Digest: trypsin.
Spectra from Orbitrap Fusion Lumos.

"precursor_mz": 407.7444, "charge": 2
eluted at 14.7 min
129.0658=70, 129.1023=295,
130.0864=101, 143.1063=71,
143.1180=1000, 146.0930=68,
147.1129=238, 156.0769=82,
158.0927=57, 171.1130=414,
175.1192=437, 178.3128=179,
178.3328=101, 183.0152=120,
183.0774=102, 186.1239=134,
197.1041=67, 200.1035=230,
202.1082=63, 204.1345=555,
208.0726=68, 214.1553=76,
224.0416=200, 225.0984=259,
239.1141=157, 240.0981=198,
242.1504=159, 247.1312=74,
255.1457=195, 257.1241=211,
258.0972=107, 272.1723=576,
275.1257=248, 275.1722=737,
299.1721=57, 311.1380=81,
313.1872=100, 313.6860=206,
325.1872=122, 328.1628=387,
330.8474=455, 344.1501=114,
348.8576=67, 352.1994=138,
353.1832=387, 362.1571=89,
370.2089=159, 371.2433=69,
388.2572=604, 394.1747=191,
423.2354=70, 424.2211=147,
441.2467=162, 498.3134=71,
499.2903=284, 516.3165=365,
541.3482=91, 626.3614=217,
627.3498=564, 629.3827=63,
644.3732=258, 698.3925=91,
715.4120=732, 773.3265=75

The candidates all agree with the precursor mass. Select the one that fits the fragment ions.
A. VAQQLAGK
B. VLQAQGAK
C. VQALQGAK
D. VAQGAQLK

Candidate A.

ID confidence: high, 99%
Peak assignments:
  129.0658 int(AG)
  129.1023 y1-H2O
  130.0864 y1-NH3
  143.1180 a2
  147.1129 y1
  171.1130 b2
  186.1239 y2-H2O
  200.1035 int(AQ)
  204.1345 y2
  214.1553 int(QL-CO)
  242.1504 int(QL)
  257.1241 int(QQ)
  275.1722 y3
  299.1721 b3
  313.1872 int(QLA)
  328.1628 int(AQQ)
  370.2089 int(QQL)
  388.2572 y4
  441.2467 int(AQQL)
  499.2903 y5-NH3
  516.3165 y5
  627.3498 y6-NH3
  644.3732 y6
  698.3925 y7-NH3
  715.4120 y7